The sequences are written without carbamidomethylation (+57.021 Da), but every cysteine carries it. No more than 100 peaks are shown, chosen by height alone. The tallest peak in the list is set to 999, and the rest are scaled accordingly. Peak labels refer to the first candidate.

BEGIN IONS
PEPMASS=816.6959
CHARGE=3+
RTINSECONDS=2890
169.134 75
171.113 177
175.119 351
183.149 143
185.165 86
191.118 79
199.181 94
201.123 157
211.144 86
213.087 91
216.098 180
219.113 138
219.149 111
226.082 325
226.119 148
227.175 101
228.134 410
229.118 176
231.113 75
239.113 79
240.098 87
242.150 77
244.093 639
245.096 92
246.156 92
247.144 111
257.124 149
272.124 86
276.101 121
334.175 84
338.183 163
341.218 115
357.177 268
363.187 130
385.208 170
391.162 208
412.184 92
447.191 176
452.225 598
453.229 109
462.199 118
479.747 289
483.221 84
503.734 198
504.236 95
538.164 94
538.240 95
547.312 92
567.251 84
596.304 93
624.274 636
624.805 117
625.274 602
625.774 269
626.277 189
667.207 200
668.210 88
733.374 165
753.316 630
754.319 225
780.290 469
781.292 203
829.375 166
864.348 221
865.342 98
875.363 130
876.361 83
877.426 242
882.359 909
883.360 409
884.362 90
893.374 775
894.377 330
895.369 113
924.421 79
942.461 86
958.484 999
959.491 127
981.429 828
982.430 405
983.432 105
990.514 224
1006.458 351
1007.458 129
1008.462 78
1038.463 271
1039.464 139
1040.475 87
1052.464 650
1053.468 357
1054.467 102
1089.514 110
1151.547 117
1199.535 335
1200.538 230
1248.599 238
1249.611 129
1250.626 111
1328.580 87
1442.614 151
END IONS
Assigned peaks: 175.12 [y1 +R], 338.18 [y2 +Y], 452.23 [y3 +N], 567.25 [y4 +D], 624.27 [y5 +G], 753.32 [y6 +E], 882.36 [y7 +E], 981.43 [y8 +V], 1052.46 [y9 +A], 1199.54 [y10 +F], 1328.58 [y11 +E], 1442.61 [y12 +N], 276.10 [b2 +M(ox)Q], 538.16 [b4 +M(ox)D], 667.21 [b5 +E], 780.29 [b6 +L], 893.37 [b7 +L], 1006.46 [b8 +I], 864.35 [y7-H2O], 829.38 [b7-CH4SO], 875.36 [b7-H2O], 942.46 [b8-CH4SO], 171.11 [internal AV], 191.12 [internal FA-CO], 199.18 [internal LL-CO], 201.12 [internal VE-CO], 216.10 [internal NE-CO], 219.11 [internal FA], 226.08 [internal NE-H2O], 227.18 [internal LL], 228.13 [internal IN], 229.12 [internal VE], 244.09 [internal NE], 341.22 [internal LIN], 357.18 [internal INE], 391.16 [internal NEF], 462.20 [internal NEFA], 245.10 [internal NE isotope], 453.23 [y3 isotope], 668.21 [b5 isotope], 754.32 [y6 isotope], 781.29 [b6 isotope], 876.36 [b7-H2O isotope], 883.36 [y7 isotope], 884.36 [y7 2nd isotope], 894.38 [b7 isotope], 982.43 [y8 isotope], 983.43 [y8 2nd isotope], 1007.46 [b8 isotope], 1008.46 [b8 2nd isotope], 1053.47 [y9 isotope], 1054.47 [y9 2nd isotope], 1200.54 [y10 isotope]
Sequences that fit:
1) M(ox)QM(ox)DELLINEFAVEEGDNYR | firm, 99%
Mods: oxidation on M1 and oxidation on M3 | Molecular formula: C103H158N26O39S2 | Calculated mass: 2447.0621 Da | Bonds covered: 17 of 19 | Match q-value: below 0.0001 | Protein match: Lipoprotein (VSAL_I2040, B6EHR3) | Protein positions: 383-402 | Taxon: Aliivibrio salmonicida | Precursor neutral mass: 2447.066 Da | Residues whose order the peaks leave open: M1-Q2, M3-D4

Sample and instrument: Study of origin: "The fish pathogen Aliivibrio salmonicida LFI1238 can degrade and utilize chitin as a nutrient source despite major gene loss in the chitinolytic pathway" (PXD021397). Species of origin: Aliivibrio salmonicida LFI1238. Sample conditions: strain: LFI1238; medium: minimal medium with 1% beta-chitin as sole carbon source; time: mid-exponential phase. Enzymatic digestion was performed using trypsin. Precursors were fragmented using HCD; instrument: Q Exactive.